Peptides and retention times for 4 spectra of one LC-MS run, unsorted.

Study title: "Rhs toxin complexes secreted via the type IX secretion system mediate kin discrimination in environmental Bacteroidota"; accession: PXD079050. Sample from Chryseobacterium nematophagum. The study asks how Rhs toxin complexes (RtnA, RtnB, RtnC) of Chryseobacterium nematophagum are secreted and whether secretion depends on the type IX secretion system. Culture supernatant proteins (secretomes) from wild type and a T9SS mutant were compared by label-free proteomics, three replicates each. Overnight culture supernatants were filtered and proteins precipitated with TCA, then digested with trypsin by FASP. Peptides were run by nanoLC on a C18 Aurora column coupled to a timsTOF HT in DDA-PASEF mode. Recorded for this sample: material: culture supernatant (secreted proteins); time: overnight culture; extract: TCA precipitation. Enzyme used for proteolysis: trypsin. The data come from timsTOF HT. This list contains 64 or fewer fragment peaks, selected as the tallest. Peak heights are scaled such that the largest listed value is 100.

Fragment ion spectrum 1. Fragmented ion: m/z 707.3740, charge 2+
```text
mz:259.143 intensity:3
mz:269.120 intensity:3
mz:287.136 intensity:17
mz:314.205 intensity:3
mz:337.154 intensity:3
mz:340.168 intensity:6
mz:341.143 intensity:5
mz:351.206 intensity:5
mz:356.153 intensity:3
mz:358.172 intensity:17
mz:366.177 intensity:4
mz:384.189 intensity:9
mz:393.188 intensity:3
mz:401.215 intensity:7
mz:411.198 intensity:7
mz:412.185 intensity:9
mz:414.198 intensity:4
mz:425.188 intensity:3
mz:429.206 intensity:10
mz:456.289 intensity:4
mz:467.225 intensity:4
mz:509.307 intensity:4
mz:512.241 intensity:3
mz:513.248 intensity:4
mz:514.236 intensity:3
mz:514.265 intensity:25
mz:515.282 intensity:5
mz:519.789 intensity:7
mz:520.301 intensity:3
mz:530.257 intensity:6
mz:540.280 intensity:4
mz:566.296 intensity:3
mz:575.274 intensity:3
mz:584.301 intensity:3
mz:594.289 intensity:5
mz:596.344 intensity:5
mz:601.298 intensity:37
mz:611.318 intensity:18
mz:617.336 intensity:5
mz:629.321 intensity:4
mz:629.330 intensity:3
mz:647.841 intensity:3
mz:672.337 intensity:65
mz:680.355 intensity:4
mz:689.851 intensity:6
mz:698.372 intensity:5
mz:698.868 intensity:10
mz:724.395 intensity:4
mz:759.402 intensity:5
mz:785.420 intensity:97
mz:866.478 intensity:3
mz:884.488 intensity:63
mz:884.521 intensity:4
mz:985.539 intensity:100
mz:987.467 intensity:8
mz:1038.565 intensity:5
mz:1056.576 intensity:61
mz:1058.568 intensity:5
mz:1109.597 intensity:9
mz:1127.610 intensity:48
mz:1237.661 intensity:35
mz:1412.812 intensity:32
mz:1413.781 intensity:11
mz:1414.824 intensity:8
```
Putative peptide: TGQAATVLASYGFK - confident
Assigned peaks:
351.206,y3
514.265,y4
601.298,y5
672.337,y6
785.420,y7
884.488,y8
985.539,y9
1056.576,y10
1127.610,y11
287.136,b3
358.172,b4
429.206,b5
530.257,b6
629.321,b7
866.478,y8-H2O
1038.565,y10-H2O
519.789,y10-H2O 2+
1109.597,y11-H2O
1237.661,y12-H2O
647.841,y13-H2O 2+
269.120,b3-H2O
341.143,b4-NH3
411.198,b5-H2O
412.185,b5-NH3
512.241,b6-H2O
611.318,b7-H2O
724.395,b8-H2O
259.143,a3
401.215,a5
698.372,parent-H2O 2+
698.868,parent-NH3 2+
314.205,int. TVL
Eluted at 41.3 min

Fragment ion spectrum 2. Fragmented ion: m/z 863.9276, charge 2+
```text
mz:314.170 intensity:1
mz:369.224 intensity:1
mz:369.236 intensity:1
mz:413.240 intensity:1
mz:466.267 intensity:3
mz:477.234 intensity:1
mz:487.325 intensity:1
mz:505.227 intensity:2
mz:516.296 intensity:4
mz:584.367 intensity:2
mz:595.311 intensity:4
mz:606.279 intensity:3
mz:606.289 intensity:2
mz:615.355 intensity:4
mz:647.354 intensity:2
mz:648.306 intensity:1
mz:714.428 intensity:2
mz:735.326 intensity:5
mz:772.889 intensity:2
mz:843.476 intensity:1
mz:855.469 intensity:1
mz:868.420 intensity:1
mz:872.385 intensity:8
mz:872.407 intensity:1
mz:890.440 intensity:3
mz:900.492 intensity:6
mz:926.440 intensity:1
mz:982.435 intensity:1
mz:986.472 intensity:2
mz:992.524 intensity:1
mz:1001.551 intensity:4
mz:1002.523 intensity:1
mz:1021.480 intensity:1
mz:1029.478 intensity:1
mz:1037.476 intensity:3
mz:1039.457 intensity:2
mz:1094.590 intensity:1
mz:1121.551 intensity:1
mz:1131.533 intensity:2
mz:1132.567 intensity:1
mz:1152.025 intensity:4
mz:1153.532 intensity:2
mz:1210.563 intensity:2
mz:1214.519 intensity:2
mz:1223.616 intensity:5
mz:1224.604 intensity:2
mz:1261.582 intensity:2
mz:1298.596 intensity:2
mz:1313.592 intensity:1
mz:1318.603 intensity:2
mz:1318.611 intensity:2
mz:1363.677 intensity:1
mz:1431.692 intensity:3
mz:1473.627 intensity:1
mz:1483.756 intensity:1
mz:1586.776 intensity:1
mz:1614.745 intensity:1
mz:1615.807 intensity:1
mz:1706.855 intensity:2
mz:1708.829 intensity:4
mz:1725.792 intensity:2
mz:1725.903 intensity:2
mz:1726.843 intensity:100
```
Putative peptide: [Gln->pyro-Glu]-QALLGEFLHESENTR - confident
Assigned peaks:
606.289,y5
735.326,y6
872.385,y7
1261.582,y10
1318.603,y11
1431.692,y12
772.889,y13 2+
1615.807,y14
466.267,b5
595.311,b6
855.469,b8
992.524,b9
1121.551,b10
1726.843,parent
Eluted at 55.9 min

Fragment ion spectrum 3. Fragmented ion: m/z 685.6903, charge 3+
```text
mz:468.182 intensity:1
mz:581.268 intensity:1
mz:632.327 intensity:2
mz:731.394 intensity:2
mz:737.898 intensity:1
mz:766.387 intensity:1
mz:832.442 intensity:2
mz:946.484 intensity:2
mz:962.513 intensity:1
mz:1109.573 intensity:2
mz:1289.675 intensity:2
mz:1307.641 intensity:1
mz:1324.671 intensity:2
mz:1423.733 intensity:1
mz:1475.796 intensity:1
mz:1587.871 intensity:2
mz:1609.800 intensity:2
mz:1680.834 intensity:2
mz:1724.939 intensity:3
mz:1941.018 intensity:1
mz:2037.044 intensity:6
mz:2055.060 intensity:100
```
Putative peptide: GGSEHLGKPVFNTVADAVEK - confident
Assigned peaks:
632.327,y6
731.394,y7
832.442,y8
946.484,y9
1289.675,y12
737.898,y14 2+
1587.871,y15
1724.939,y16
1941.018,y18
468.182,b5
581.268,b6
766.387,b8
962.513,b10
1109.573,b11
1324.671,b13
1423.733,b14
1609.800,b16
1680.834,b17
1307.641,b13-NH3
2055.060,parent
Eluted at 33.6 min

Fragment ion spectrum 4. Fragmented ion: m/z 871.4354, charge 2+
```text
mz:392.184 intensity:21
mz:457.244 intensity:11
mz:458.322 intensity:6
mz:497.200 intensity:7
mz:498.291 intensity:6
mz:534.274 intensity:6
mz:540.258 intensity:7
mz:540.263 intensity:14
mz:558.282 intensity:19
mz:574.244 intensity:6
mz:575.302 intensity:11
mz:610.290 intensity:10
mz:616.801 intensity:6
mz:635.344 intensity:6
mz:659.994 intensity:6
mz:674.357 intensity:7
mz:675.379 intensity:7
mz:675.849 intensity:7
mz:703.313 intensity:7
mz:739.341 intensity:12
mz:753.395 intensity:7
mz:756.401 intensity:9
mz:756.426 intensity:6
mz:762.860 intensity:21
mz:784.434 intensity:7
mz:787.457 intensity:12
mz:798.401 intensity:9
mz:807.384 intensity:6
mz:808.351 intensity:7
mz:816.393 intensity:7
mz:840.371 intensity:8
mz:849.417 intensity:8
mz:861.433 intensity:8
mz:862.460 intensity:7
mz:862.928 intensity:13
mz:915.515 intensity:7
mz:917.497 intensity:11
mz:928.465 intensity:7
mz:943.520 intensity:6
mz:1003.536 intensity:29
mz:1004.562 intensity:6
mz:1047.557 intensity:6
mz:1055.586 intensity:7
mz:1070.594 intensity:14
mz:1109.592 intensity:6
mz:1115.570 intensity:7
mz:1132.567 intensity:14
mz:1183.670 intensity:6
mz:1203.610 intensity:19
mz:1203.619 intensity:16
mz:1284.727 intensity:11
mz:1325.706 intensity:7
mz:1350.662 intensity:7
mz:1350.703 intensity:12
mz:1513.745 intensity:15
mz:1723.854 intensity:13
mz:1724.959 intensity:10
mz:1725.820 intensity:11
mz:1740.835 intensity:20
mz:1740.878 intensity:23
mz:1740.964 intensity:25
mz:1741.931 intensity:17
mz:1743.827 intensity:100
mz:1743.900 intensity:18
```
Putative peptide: DIYFAESEIVDALEK - confident
Assigned peaks:
575.302,y5
787.457,y7
1003.536,y9
1132.567,y10
1203.610,y11
1350.662,y12
675.849,y12 2+
1513.745,y13
392.184,b3
610.290,b5
739.341,b6
558.282,y5-NH3
808.351,b7-H2O
862.928,parent-NH3 2+
Eluted at 61.2 min